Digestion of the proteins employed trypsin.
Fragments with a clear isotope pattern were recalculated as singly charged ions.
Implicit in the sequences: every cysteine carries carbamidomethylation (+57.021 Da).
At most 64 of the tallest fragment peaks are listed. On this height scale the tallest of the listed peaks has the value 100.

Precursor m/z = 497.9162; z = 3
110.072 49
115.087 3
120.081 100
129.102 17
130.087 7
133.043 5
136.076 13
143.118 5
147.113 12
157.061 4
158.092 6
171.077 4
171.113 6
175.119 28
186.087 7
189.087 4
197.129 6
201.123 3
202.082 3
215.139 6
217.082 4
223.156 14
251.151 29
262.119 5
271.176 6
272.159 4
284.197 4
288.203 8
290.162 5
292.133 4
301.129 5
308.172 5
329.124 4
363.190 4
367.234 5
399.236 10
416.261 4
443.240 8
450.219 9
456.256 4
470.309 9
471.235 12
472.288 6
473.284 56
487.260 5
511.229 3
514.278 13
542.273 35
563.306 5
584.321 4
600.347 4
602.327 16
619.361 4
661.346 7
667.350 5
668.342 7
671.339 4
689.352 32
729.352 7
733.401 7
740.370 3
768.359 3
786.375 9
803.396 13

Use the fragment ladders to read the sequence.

The neutral mass is 1490.727 Da for the 3+ precursor at m/z 497.9162.

y ladder, read from the C-terminal end, beginning with water plus a proton (19.018):
y1 175.119: +156.101 = R
y2 288.203: +113.084 = L/I
y3 416.261: +128.058 = Q
y4 473.284: +57.023 = G
y5 602.327: +129.043 = E
From the final y ion to the full peptide (MH+): 889.41 = an unread stretch

b series, read from the N-terminus, starting from a proton (1.007):
b2 251.151: +250.144 = a gap that could be H + L/I
b3 308.172: +57.021 = G
b4 471.235: +163.063 = Y
b5 542.273: +71.038 = A

The complement of y 602.327 lies 348.14 from b 542.273: an unread stretch

Putting the steps together: <gap 250.144>GYA<gap 348.14>EGQLR. This is not a full sequence. L stands for leucine or isoleucine, which have the same mass.

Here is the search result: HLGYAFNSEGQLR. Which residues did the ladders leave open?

250.144 Da is HL, whose residues add up to 250.143.
348.14 Da is FNS, whose residues add up to 348.143.
Total: 1490.727 Da calculated, 1490.727 Da from the precursor.

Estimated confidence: secure
Peak labels: immonium H (110.072) | immonium F (120.081) | immonium Y (136.076) | internal LG-CO (143.118) | y1-NH3 (158.092) | internal LG (171.113) | y1 (175.119) | internal GQ (186.087) | internal SE-CO (189.087) | internal NS (202.082) | internal SE (217.082) | a2 (223.156) | b2 (251.151) | internal FN (262.119) | y2-NH3 (271.176) | y2 (288.203) | b3-H2O (290.162) | b3 (308.172) | y3-NH3 (399.236) | y3 (416.261) | a4 (443.240) | y4-NH3 (456.256) | b4 (471.235) | y4 (473.284) | a5 (514.278) | b5 (542.273) | y5-H2O (584.321) | y5 (602.327) | y7-NH3 (786.375)